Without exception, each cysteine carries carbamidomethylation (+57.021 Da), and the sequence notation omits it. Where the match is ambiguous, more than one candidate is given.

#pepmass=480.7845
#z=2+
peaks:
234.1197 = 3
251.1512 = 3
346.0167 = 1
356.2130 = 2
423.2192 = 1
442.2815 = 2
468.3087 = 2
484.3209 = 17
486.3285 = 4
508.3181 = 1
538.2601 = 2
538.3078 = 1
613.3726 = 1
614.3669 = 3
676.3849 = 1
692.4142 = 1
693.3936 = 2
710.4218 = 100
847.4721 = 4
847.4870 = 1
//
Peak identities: 484.3209 [y4], 613.3726 [y5], 710.4218 [y6], 847.4721 [y7], 251.1512 [b2], 692.4142 [y6-H2O], 693.3936 [y6-NH3]
Putative IDs:
- IHPEPVIR [99%]
Calculated monoisotopic mass: 959.5553 Da
Precursor mass error: -0.8 ppm
Cleavages seen: 4 of 7
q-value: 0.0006
Organism: Homo sapiens
Measured neutral mass: 959.554 Da

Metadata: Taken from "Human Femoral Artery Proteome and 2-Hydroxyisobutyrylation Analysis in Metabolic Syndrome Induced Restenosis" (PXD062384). Source organism: Homo sapiens. Protease used: trypsin. Data acquired on timsTOF Pro. Fragment m/z values are singly charged equivalents where a charge could be assigned, and as recorded otherwise.